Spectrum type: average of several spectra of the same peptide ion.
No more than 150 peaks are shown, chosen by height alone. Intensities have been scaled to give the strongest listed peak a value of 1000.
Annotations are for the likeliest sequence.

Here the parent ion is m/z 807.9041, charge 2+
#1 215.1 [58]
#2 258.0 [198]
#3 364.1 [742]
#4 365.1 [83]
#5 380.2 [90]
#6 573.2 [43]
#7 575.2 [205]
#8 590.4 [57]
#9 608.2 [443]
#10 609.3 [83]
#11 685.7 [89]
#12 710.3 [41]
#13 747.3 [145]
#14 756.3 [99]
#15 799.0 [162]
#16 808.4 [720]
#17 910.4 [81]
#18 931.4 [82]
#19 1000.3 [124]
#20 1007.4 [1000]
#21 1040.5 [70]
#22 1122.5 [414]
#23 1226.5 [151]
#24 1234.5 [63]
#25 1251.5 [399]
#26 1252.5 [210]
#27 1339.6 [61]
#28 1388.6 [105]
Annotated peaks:
- 575.2: y5
- 747.3: y7
- 910.4: y8
- 1007.4: y9
- 1122.5: y10
- 1251.5: y11
- 1388.6: y12
- 364.1: b3
- 608.2: b5
- 1040.5: b9
- 1226.5: b11
- 1339.6: b12
- 258.0: y2-H2O
- 1234.5: y11-NH3
- 590.4: b5-H2O
- 799.0: prec-H2O²⁺
- 365.1: b3 isotope
- 609.3: b5 isotope
- 1252.5: y11 isotope
Peptide matches:
  LLHEDPYTAGEIEK, very high, 99%
Mods: none; Molecular formula: C72H111N17O25; Explained intensity: 78%; Cleavages seen: 9 of 13

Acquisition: The sample was prepared from Zea mays. The spectra were recorded with HCD fragmentation. Fragment tolerance: 0.5 m/z.